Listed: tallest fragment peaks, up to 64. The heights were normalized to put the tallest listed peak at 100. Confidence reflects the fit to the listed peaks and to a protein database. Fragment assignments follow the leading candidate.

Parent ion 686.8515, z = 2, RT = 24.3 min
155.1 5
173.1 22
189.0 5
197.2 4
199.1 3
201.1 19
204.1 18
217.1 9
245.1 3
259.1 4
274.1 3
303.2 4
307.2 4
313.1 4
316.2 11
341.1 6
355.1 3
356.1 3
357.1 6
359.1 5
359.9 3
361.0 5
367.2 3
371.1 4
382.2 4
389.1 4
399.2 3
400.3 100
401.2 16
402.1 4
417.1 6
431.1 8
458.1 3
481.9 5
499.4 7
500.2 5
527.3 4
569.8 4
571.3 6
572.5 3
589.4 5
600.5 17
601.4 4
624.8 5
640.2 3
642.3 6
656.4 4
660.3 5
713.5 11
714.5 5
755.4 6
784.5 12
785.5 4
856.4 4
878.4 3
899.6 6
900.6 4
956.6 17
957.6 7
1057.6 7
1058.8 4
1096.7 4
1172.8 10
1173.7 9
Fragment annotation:
mz,ion
204.1,y2 +GK
303.2,y3 +V
400.3,y4 +P
499.4,y5 +V
600.5,y6 +T
713.5,y7 +I
784.5,y8 +A
899.6,y9 +D
956.6,y10 +G
1057.6,y11 +T
1172.8,y12 +D
201.1,b2 +AE
316.2,b3 +D
417.1,b4 +T
589.4,b6 +GD
660.3,b7 +A
382.2,y4-H2O
399.2,b4-H2O
571.3,b6-H2O
642.3,b7-H2O
755.4,b8-H2O
856.4,b9-H2O
173.1,a2
389.1,a4
401.2,y4+i
601.4,y6+i
714.5,y7+i
785.5,y8+i
900.6,y9+i
957.6,y10+i
1058.8,y11+i
1173.7,y12+i
Peptide call: AEDTGDAITVPVGK - very strong
Modified residues: none | Formula: C58H97N15O23 | Backbone bonds with an ion: 11 of 13 | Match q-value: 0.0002 | Stretches of unproven order: A1-E2, G13-K14

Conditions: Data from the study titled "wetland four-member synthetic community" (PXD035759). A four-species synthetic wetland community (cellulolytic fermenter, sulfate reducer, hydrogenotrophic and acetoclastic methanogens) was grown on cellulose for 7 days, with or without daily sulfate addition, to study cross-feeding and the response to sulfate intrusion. Sample conditions: organism: Ruminiclostridium cellulolyticum + Desulfovibrio vulgaris + Methanospirillum hungatei + Methanosaeta concilii; strain: H10 + Hildenborough + JF-1 + GP6; material: cells (quad-culture cell pellet); medium: modified VM medium with 10 g/L cellulose. Proteolytic enzyme: trypsin. For these measurements the instrument was LTQ Orbitrap Elite and fragmentation was done by HCD. Low-resolution MS/MS; allow 0.5 m/z on fragment masses.